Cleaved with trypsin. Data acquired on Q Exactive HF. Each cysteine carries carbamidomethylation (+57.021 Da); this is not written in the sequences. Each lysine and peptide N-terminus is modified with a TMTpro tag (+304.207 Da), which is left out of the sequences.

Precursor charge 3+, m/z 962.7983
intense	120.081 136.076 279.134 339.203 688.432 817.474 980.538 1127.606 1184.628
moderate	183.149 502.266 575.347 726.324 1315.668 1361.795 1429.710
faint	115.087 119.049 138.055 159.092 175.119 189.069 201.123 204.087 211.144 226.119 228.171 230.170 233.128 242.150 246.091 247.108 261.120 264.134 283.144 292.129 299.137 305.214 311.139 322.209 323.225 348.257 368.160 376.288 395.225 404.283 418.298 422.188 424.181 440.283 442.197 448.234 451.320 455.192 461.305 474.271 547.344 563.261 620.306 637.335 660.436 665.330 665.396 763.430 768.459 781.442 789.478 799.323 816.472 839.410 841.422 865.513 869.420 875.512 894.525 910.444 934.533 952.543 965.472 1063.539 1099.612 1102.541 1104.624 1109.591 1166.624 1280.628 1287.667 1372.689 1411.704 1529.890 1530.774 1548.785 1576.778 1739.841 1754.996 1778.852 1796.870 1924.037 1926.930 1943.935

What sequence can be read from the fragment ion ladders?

Precursor at m/z 962.7983 and 3+, hence neutral mass 2885.373 Da.

b ladder as read from the N-terminus, with a proton (1.007) as the base:
b1 404.283: +403.276 = V with the terminal +304.21
b2 461.305: +57.022 = G
b3 575.347: +114.042 = N
b4 688.432: +113.085 = L/I
b5 817.474: +129.042 = E
b6 980.538: +163.064 = Y
b7 1127.606: +147.068 = F
b8 1184.628: +57.022 = G
b9 1315.668: +131.040 = M
b10 1372.689: +57.021 = G
b11 1429.710: +57.021 = G
b12 1576.778: +147.068 = F
b13 1739.841: +163.063 = Y
b14 1796.870: +57.029 = G
b15 1943.935: +147.065 = F
Beyond the last b ion, up to the whole peptide (MH+, less water): 924.43 = an unassigned stretch

That gives VGNLEYFGMGGFYGF{924.43}; these steps do not settle the rest. Read L as L or I.

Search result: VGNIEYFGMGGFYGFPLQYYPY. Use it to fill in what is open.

924.43 Da is PLQYYPY, whose residues add up to 924.438.
Whole peptide: calculated 2885.374 Da, measured 2885.373.

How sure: 99%
Explained peaks:
* 817.474 = b5
* 279.134 = y2
* 980.538 = b6
* 136.076 = Imm-Y
* 120.081 = Imm-F
* 1184.628 = b8
* 339.203 = internal PLQ
* 688.432 = b4
* 1127.606 = b7
* 575.347 = b3
* 502.266 = internal PLQY
* 1429.710 = b11
* 1315.668 = b9
* 183.149 = internal PL-CO
* 404.283 = b1
* 211.144 = internal PL
* 1372.689 = b10
* 952.543 = a6
* 660.436 = a4
* 368.160 = internal YFG
* 665.330 = internal PLQYY
* 1576.778 = b12
* 442.197 = y3
* 1411.704 = b11-H2O
* 789.478 = a5
* 1778.852 = b14-H2O
* 1099.612 = a7
* 292.129 = internal QY
* 455.192 = internal QYY
* 283.144 = internal YF-CO
* 1796.870 = b14
* 311.139 = internal YF
* 1943.935 = b15
* 305.214 = intact tag
* 264.134 = internal QY-CO
* 1548.785 = a12
* 1109.591 = b7-H2O
* 1739.841 = b13
* 242.150 = internal LQ
* 1287.667 = a9
* 246.091 = internal GMG
* 461.305 = b2
* 1166.624 = b8-H2O
* 376.288 = a1
* 189.069 = internal GM